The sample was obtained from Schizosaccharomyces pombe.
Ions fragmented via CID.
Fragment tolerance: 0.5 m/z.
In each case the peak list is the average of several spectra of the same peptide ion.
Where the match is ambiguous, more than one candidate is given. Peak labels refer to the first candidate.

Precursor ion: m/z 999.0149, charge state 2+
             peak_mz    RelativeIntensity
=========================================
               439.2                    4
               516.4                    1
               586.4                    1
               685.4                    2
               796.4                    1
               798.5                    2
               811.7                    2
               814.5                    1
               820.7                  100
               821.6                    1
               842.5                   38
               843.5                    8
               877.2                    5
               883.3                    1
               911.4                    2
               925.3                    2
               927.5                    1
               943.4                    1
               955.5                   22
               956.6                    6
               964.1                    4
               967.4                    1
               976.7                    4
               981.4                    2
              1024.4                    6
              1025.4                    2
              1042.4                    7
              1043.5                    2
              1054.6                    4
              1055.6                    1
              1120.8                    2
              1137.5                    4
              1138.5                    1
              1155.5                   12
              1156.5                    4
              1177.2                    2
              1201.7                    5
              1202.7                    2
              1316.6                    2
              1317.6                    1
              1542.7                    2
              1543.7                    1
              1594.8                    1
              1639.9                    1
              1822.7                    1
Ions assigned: {"y14++": 820.7, "y7+": 842.5, "y7+ iso1": 843.5, "y15++": 877.2, "b8-H2O+": 925.3, "b8+": 943.4, "y8+": 955.5, "y8+ iso1": 956.6, "b9-H2O+": 1024.4, "b9+": 1042.4, "b9+ iso1": 1043.5, "y9+": 1054.6, "y9+ iso1": 1055.6, "b10-H2O+": 1137.5, "b10+": 1155.5, "b10+ iso1": 1156.5, "y10+": 1201.7, "y10+ iso1": 1202.7, "y11+": 1316.6, "y11+ iso1": 1317.6, "y13+": 1542.7, "y13+ iso1": 1543.7, "b14+": 1594.8}
Peptide call: EDIPPEDFVLPTQIIDR
Probability correct: 0.99
Also possible: -
Elemental formula: C90H141N21O30; Share of listed intensity explained: 85%; Protein: S-methyl-5'-thioadenosine phosphorylase (SPAC16C9.02c, Q09816); Taxon: Schizosaccharomyces pombe; Stretches of unproven order: E1-D2, P5-E6, P11-I14, I15-R17